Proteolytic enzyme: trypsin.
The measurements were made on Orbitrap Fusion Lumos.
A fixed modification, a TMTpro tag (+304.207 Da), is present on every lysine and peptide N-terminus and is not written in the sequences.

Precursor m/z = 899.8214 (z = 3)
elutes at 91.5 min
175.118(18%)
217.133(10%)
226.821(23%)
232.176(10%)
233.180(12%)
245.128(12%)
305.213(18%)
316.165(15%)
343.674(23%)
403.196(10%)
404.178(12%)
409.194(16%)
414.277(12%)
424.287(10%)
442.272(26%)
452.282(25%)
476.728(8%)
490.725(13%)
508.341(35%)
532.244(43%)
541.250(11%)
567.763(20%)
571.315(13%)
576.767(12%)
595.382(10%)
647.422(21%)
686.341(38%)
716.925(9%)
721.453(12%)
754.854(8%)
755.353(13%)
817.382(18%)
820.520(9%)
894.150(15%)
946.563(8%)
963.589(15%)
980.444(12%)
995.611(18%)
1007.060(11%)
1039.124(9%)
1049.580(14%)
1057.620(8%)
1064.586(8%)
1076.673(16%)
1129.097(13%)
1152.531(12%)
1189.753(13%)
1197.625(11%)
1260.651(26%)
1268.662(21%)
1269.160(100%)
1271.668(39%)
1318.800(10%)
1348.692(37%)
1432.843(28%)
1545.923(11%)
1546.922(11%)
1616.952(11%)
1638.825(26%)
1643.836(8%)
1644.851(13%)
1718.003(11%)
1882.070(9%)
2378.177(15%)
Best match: HEDMYTAINELINKLER (confidence 0.99)
Calculated monoisotopic mass: 2696.4453 Da
Share of listed intensity explained: 45%
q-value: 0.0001
Neutral mass: 2696.442 Da
Order not fixed by the main ion series: N13-E16
What each peak is: 532.24 [b6-18(2+)], 686.34 [b3], 1432.84 [y9], 442.27 [b1], 343.67 [b3(2+)], 567.76 [b7-18(2+)], 817.38 [b4], 305.21 [whole tag], 175.12 [y1], 409.19 [b4(2+)], 1076.67 [y6], 963.59 [y5], 894.15 [p-17(3+)], 1189.75 [y7], 490.73 [b5(2+)], 755.35 [b10(2+) M+1], 571.32 [b2], 576.77 [b7(2+)], 414.28 [a1], 1152.53 [b7], 980.44 [b5], 1546.92 [y10 M+1], 1718.00 [y12], 541.25 [b6(2+)], 1616.95 [y11], 1545.92 [y10], 1318.80 [y8], 595.38 [y7(2+)], 716.93 [y9(2+)], 754.85 [b10(2+)], 946.56 [y5-17]